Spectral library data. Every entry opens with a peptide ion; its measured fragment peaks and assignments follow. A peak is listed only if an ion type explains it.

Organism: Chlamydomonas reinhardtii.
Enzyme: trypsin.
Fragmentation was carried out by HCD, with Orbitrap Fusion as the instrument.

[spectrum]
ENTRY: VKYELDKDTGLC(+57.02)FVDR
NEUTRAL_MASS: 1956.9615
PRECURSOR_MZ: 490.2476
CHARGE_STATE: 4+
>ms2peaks
- 120.08 [38] = imm F
- 133.04 [43] = imm C(cam)
- 136.08 [11] = imm Y
- 175.12 [25] = y1
- 228.17 [12] = b2
- 268.64 [11] = y4^2
- 273.12 [11] = y2-17
- 290.15 [30] = y2
- 348.66 [17] = y5^2
- 389.21 [100] = y3
- 391.23 [8] = b3
- 536.28 [97] = y4
- 575.29 [13] = b10^2
- 575.79 [16] = b10^2 isotope
- 679.29 [9] = y5-17
- 696.31 [28] = y5
Confidence: 98%

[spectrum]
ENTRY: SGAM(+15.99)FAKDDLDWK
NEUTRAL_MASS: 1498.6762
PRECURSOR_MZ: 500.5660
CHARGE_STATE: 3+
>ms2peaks
- 120.08 [28] = imm F
- 129.10 [80] = y1-18
- 130.09 [31] = y1-17
- 145.06 [27] = b2
- 147.11 [33] = y1
- 159.09 [35] = imm W
- 216.10 [22] = b3
- 316.17 [17] = y2-17
- 333.19 [100] = y2
- 430.21 [20] = y3-18
- 642.80 [17] = y10^2
- 643.30 [22] = y10^2 isotope
- 674.83 [25] = y12-64^2
- 678.32 [43] = y11^2
- 706.83 [55] = y12^2
- 791.36 [38] = y6
- 1137.55 [21] = y9
Confidence: 99%

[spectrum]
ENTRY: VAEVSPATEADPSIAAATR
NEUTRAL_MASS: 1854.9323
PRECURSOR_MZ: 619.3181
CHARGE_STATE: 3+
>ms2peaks
- 143.12 [20] = a2
- 171.11 [21] = b2
- 300.15 [27] = b3
- 347.20 [15] = y3
- 393.73 [25] = y8^2
- 489.28 [45] = y5
- 585.25 [22] = internal PATEAD
- 602.36 [15] = y6
- 685.85 [21] = y14^2
- 689.39 [35] = y7
- 737.38 [13] = b8-18
- 786.45 [100] = y8
- 901.47 [25] = y9
Confidence: 99%

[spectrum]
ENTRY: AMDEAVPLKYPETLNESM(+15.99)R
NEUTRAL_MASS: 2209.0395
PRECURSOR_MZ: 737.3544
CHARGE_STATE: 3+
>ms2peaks
- 175.09 [32] = a2
- 203.08 [14] = b2
- 316.11 [44] = internal DEA
- 318.11 [20] = b3
- 339.24 [30] = internal PLK
- 502.30 [37] = internal PLKY
- 518.19 [18] = b5
- 538.23 [10] = y4
- 546.75 [17] = y9^2
- 617.26 [15] = b6
- 765.40 [13] = y13-64^2
- 765.90 [13] = y13-64^2 isotope
- 788.89 [12] = y13-17^2
- 797.40 [100] = y13^2
- 846.94 [13] = y14^2
- 866.41 [9] = y7
- 882.46 [11] = y15^2
- 1004.49 [32] = y17^2
- 1028.50 [31] = y9-64
- 1074.49 [12] = y9-18
- 1092.50 [55] = y9
- 1255.56 [9] = y10
Confidence: 99%